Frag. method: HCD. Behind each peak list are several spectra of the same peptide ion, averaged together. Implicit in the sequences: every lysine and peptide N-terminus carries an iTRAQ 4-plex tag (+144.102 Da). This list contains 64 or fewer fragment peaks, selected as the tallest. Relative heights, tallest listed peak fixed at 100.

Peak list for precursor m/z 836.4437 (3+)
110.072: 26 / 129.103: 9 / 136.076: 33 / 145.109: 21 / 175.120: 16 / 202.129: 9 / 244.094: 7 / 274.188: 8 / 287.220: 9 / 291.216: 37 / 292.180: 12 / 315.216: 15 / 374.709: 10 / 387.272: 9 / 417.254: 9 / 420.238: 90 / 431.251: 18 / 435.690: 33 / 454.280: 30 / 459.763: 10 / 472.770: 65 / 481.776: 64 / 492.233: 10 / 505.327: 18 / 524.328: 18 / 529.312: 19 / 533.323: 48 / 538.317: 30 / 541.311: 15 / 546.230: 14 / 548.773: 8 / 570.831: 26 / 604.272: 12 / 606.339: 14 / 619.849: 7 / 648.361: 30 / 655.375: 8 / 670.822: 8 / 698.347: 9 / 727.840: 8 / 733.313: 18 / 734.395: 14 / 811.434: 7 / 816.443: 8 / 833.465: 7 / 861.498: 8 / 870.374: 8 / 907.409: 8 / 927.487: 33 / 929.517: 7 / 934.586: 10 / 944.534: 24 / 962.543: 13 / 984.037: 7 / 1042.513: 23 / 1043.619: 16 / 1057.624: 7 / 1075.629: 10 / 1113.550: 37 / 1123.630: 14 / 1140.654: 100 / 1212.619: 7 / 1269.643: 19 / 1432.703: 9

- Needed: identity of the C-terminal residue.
  Arginine, written R.

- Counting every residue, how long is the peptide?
  Residues: 20.

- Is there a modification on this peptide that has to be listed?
  Negative.

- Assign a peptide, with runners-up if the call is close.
  DKESLTLYGVADGNTMHLVR 0.99

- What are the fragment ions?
  472.77: b6-H2O++, 481.78: b6++, 1113.55: y10, 927.49: y8, 136.08: Imm-Y, 538.32: b7++, 648.36: b9++, 110.07: Imm-H, 944.53: b6-H2O, 1042.51: y9, 145.11: cleaved tag, 1269.64: y12, 529.31: b7-H2O++, 431.25: b5++, 524.33: y4, 175.12: y1, 962.54: b6, 374.71: b4++, 1075.63: b7, 387.27: y3, 1432.70: y13, 655.38: y5, 861.50: b5, 274.19: y2, 1057.62: b7-H2O, 1212.62: y11, 244.09: internal-ADG, 619.85: b8++

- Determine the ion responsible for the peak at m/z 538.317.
  The m/z 538.317 peak is b7++, meaning the first 7 residues (DKESLTL), charge 2+.

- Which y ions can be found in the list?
  y1, y2, y3, y4, y5, y8, y9, y10, y11, y12 and y13.

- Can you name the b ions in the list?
  b4, b5, b6, b7, b8 and b9.